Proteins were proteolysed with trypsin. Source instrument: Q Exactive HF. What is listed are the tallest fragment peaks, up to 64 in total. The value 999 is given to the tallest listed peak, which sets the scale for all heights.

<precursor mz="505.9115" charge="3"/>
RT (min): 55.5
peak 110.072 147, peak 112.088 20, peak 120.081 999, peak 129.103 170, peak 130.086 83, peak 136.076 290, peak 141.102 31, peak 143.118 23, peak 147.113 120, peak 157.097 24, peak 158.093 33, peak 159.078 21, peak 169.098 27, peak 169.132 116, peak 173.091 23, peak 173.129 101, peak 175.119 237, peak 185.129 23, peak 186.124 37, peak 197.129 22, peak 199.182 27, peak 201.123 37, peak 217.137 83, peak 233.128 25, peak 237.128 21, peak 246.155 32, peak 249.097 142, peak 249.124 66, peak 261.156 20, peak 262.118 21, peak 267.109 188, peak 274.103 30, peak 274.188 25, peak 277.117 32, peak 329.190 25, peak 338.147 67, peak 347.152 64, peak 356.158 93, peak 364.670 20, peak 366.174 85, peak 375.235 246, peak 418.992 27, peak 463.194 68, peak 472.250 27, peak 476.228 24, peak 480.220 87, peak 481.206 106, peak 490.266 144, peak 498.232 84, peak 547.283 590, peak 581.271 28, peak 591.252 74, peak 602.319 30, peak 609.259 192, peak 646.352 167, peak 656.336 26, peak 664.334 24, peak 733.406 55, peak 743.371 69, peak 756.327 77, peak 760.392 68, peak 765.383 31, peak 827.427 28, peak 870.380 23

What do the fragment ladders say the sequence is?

A precursor at m/z 505.9115 with charge 3+ means a neutral mass of 1514.713 Da.

Beginning at water plus a proton (19.018), read the y ions from the C-terminus:
y1 175.119: +156.101 = R
y2 274.188: +99.069 = V
y3 375.235: +101.047 = T
y4 490.266: +115.031 = D
y5 547.283: +57.017 = G
y6 646.352: +99.069 = V
y7 760.392: +114.040 = N
The last y ion falls 755.33 short of MH+, which corresponds to an open gap

Starting from a proton (1.007), the b series reads from the N-terminus:
b2 267.109: +266.102 = a gap that may be E + H (this step gives no order)
b3 366.174: +99.065 = V
b4 481.206: +115.032 = D
b5 609.259: +128.053 = Q
b6 756.327: +147.068 = F
b7 870.380: +114.053 = N

Result: [gap 266.102]VDQFNVGDTVR, incomplete where a mass is shown.

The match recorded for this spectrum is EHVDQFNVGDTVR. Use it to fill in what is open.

EH weighs 266.102, for the gap of 266.102.
The whole peptide comes to 1514.711 Da, against 1514.713 measured.

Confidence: firm
Assigned peaks:
| m/z | ion |
|---|---|
| 120.081 | imm F |
| 547.283 | y5 |
| 375.235 | y3 |
| 175.119 | y1 |
| 609.259 | b5 |
| 267.109 | b2 |
| 129.103 | internal VG-CO |
| 646.352 | y6 |
| 110.072 | imm H |
| 490.266 | y4 |
| 249.097 | b2-H2O |
| 481.206 | b4 |
| 173.129 | internal TV-CO |
| 480.220 | internal HVDQ |
| 366.174 | b3 |
| 756.327 | b6 |
| 591.252 | b5-H2O |
| 743.371 | y7-NH3 |
| 760.392 | y7 |
| 463.194 | b4-H2O |
| 201.123 | internal TV |
| 158.093 | y1-NH3 |
| 274.103 | internal GDT |
| 581.271 | a5 |
| 472.250 | y4-H2O |
| 274.188 | y2 |
| 157.097 | internal VG |
| 476.228 | b8-H2O++ |
| 870.380 | b7 |
| 262.118 | internal FN |
| 112.088 | imm R-NH3 |